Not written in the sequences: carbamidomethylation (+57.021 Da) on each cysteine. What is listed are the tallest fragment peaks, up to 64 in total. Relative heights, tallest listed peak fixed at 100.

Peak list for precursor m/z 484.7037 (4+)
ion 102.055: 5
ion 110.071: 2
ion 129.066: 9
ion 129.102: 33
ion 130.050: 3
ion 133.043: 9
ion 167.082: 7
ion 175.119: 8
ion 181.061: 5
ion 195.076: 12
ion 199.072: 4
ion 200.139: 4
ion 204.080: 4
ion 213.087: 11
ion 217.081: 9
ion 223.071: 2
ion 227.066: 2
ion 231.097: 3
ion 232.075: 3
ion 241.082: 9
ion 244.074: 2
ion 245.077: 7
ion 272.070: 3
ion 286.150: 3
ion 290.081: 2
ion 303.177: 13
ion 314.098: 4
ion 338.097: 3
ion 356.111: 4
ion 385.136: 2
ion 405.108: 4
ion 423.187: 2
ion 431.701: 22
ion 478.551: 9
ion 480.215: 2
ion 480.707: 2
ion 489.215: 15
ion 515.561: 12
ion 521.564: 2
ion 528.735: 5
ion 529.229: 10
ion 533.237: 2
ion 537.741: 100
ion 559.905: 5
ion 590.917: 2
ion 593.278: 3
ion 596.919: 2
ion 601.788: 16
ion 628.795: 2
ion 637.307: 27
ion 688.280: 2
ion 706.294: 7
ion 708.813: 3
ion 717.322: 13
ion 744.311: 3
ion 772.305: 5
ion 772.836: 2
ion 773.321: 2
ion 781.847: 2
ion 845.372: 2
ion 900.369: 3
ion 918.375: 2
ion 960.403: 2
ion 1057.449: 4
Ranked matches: {"EEDECAKPDRGGCEQR": "99%"}
Mods: only the fixed ones
Calculated mass: 1934.7847 Da
Mass error: +0.5 ppm
Observed mass: 1934.786 Da
Interpreted peaks:
175.119 y1 +R
303.177 y2 +Q
706.294 y6
431.701 y7^2+ +R
489.215 y8^2+ +D
537.741 y9^2+ +P
601.788 y10^2+ +K
637.307 y11^2+ +A
717.322 y12^2+ +C
478.551 y12^3+
781.847 y13^2+ +E
521.564 y13^3+
559.905 y14^3+ +D
286.150 y2-NH3
688.280 y6-H2O
845.372 y7-NH3
423.187 y7-NH3^2+
960.403 y8-NH3
1057.449 y9-NH3
528.735 y9-H2O^2+
529.229 y9-NH3^2+
593.278 y10-NH3^2+
628.795 y11-NH3^2+
708.813 y12-NH3^2+
772.836 y13-H2O^2+
241.082 b2-H2O
356.111 b3-H2O
102.055 a1
231.097 a2
200.139 AK internal
204.080 CA-CO internal
213.087 PD internal
217.081 ED-CO internal
227.066 ED-H2O internal
232.075 CA internal
245.077 ED internal
272.070 EC-H2O internal
290.081 EC internal
405.108 DEC internal
133.043 Imm-C(cam)

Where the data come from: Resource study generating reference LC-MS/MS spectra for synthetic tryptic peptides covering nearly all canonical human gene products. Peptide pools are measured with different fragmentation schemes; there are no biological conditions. The technique used to fragment the peptides was HCD. Material: synthetic peptides.